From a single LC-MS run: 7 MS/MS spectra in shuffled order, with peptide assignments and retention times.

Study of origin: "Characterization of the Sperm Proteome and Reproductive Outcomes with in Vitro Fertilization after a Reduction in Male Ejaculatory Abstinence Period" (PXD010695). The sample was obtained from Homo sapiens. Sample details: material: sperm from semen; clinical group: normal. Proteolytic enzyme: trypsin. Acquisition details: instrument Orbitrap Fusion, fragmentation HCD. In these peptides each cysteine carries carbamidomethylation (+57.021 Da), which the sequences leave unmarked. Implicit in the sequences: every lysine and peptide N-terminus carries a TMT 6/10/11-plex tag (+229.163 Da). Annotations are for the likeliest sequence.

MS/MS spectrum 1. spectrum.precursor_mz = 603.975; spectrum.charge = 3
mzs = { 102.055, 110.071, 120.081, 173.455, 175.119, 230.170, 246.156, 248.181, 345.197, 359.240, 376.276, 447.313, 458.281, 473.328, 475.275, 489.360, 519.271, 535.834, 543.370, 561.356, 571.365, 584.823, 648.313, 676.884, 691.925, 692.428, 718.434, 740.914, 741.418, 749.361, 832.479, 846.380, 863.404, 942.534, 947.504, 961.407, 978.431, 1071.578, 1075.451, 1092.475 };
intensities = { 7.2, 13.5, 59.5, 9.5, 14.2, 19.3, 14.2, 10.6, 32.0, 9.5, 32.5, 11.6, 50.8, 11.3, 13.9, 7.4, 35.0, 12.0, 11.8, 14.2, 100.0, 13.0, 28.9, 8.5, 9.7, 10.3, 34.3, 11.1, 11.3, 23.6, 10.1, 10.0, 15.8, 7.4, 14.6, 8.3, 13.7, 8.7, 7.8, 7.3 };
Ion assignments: b(3) = 571.365 | Imm-F = 120.081 | b(2) = 458.281 | y(4) = 519.271 | b(4) = 718.434 | b(1) = 345.197 | y(5) = 648.313 | y(6) = 749.361 | tag ion = 230.170 | y(7) = 863.404 | b(6) = 947.504 | y(2) = 246.156 | y(1) = 175.119 | y(8) = 978.431 | a(3) = 543.370 | b(5) = 832.479 | y(7)-NH3 = 846.380 | y(3) = 359.240 | y(8)-NH3 = 961.407 | y(9)-NH3 = 1075.451 | y(9) = 1092.475 | Imm-E = 102.055
Leading candidate: N(+0.98)LLFNDNTECLAR
How sure: 99%
Eluted at 27.9 min

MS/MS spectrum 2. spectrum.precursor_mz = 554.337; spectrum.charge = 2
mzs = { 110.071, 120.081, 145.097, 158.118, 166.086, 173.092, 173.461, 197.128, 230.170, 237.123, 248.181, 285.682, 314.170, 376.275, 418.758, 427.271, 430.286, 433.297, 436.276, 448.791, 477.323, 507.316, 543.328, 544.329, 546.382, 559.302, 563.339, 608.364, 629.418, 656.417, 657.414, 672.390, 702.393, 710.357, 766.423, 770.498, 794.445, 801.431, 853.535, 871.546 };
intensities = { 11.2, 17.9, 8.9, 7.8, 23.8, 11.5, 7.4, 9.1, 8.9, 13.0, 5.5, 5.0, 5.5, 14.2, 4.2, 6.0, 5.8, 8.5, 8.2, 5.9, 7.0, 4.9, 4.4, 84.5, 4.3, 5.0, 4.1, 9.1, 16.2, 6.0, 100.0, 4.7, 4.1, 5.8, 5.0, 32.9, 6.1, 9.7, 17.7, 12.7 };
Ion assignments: b(4) = 657.414 | b(3) = 544.329 | b(5) = 770.498 | y(1) = 166.086 | Imm-F = 120.081 | b(6)-H2O = 853.535 | a(4) = 629.418 | y(2) = 237.123 | b(6) = 871.546 | int(TA) = 173.092 | int(TA-CO) = 145.097 | tag ion = 230.170 | b(2) = 430.286
Leading candidate: SLNILTAF
How sure: 99%
Eluted at 36.5 min

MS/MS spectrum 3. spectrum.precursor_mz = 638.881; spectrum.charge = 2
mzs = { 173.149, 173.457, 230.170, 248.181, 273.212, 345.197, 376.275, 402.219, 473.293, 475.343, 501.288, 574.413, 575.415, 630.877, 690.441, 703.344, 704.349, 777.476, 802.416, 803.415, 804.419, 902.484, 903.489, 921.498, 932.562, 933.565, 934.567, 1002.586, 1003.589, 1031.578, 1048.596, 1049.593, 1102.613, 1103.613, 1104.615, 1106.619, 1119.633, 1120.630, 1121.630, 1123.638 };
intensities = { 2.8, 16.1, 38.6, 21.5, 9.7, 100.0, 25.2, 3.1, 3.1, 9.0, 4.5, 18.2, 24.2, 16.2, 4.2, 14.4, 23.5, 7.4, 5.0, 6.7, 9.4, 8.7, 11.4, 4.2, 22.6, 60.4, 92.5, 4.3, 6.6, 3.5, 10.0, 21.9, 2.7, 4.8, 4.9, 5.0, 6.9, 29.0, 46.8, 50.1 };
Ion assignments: b(1) = 345.197 | tag ion = 230.170 | y(1) = 376.275 | y(7) = 932.562 | y(3) = 574.413 | b(5) = 703.344 | y(2) = 475.343 | b(6) = 802.416 | b(3) = 501.288 | b(2) = 402.219 | a(3) = 473.293
Leading candidate: N(+0.98)GVSDVVK
How sure: 99%
Eluted at 18.7 min

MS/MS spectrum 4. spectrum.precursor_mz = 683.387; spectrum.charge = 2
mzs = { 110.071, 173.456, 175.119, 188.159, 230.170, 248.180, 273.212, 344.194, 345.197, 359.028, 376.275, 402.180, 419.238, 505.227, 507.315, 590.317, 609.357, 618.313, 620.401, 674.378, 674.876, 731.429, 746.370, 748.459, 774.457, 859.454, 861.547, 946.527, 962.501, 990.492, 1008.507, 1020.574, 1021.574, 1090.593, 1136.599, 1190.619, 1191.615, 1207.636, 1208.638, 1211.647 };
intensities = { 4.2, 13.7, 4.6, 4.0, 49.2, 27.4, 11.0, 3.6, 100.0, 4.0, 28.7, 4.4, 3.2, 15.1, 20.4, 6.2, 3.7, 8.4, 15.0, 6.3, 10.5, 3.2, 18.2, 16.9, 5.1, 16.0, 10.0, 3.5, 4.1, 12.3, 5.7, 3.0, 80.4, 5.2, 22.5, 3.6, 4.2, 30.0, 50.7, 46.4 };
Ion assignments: b(1) = 345.197 | y(6) = 1021.574 | tag ion = 230.170 | y(1) = 376.275 | y(2) = 507.315 | b(4) = 746.370 | y(4) = 748.459 | b(5) = 859.454 | b(2) = 505.227 | y(3) = 620.401 | b(6) = 990.492 | prec-NH3^2+ = 674.876 | y(5) = 861.547 | b(3) = 618.313 | prec-H2O^2+ = 674.378 | a(3) = 590.317 | int(CIQ) = 402.180 | a(6) = 962.501 | y(4)-NH3 = 731.429
Leading candidate: N(+0.98)CIQLMK
How sure: 99%
Eluted at 23.7 min

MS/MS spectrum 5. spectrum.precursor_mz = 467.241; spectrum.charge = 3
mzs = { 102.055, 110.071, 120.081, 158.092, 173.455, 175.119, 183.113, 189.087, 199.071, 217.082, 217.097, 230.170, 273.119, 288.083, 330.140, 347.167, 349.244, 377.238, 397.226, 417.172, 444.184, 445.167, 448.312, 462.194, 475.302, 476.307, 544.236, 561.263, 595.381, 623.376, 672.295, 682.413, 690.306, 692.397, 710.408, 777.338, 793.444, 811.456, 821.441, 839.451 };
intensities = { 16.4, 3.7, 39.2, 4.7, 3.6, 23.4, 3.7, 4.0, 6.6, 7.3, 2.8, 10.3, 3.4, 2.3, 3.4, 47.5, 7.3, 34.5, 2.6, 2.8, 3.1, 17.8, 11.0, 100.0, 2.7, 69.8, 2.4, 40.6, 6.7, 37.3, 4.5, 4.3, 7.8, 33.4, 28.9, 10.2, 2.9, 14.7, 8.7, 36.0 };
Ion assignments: y(4) = 462.194 | b(2) = 476.307 | y(3) = 347.167 | y(5) = 561.263 | Imm-F = 120.081 | b(3) = 623.376 | b(5) = 839.451 | b(1) = 377.238 | b(4)-H2O = 692.397 | b(4) = 710.408 | y(1) = 175.119 | y(4)-NH3 = 445.167 | Imm-E = 102.055 | a(5) = 811.456 | a(2) = 448.312 | tag ion = 230.170 | y(7) = 777.338 | b(5)-H2O = 821.441 | y(6) = 690.306 | a(1) = 349.244 | int(SE) = 217.082 | a(3) = 595.381 | int(SE-H2O) = 199.071 | y(1)-NH3 = 158.092 | y(6)-H2O = 672.295 | a(4) = 682.413 | int(SE-CO) = 189.087 | y(3)-NH3 = 330.140 | y(2)-NH3 = 273.119 | y(4)-H2O = 444.184 | y(5)-NH3 = 544.236 | int(N(+0.98)GD) = 288.083
Leading candidate: FVFSEVN(+0.98)GDR
How sure: 99%
Eluted at 27.5 min

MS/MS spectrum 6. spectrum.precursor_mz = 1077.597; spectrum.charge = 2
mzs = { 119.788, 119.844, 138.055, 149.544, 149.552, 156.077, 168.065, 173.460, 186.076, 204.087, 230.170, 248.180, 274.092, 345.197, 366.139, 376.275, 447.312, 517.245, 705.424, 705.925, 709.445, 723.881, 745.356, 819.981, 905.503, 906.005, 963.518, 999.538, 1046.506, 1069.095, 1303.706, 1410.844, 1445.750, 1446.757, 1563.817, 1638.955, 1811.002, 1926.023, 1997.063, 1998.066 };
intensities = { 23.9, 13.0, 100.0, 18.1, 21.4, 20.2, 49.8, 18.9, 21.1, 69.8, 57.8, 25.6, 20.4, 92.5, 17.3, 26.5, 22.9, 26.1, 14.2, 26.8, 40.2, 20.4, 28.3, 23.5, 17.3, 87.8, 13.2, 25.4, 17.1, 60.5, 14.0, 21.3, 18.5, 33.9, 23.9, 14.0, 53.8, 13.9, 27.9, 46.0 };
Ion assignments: b(1) = 345.197 | tag ion = 230.170 | y(4) = 709.445 | b(5) = 745.356 | y(1) = 376.275 | b(3) = 517.245 | y(2) = 447.312 | b(9) = 1445.750 | y(12)^2+ = 905.503 | y(8)^2+ = 705.424
Leading candidate: N(+0.98)GDLDEVKDYVAK
How sure: 99%
Eluted at 26.2 min

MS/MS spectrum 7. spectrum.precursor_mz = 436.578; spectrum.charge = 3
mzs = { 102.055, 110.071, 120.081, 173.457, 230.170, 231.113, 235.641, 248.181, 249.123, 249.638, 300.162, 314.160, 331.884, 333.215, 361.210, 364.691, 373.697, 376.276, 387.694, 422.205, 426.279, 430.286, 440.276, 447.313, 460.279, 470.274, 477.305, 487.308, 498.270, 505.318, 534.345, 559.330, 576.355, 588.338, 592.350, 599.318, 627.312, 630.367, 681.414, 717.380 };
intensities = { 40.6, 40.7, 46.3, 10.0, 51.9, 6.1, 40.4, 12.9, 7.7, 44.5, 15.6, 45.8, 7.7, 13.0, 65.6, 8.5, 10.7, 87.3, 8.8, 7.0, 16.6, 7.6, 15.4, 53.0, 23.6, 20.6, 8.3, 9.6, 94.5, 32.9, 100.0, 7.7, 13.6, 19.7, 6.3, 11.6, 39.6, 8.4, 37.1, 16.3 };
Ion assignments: y(3) = 534.345 | b(2) = 498.270 | y(1) = 376.276 | b(1) = 361.210 | y(2) = 447.313 | tag ion = 230.170 | Imm-F = 120.081 | b(3)^2+ = 314.160 | b(2)^2+ = 249.638 | Imm-H = 110.071 | Imm-E = 102.055 | b(3) = 627.312 | y(4) = 681.414 | a(2) = 470.274 | a(1) = 333.215 | a(3) = 599.318 | b(4)^2+ = 387.694 | y(2)-NH3 = 430.286 | b(5)-H2O^2+ = 422.205
Leading candidate: MHEFSAK
How sure: 99%
Eluted at 16.6 min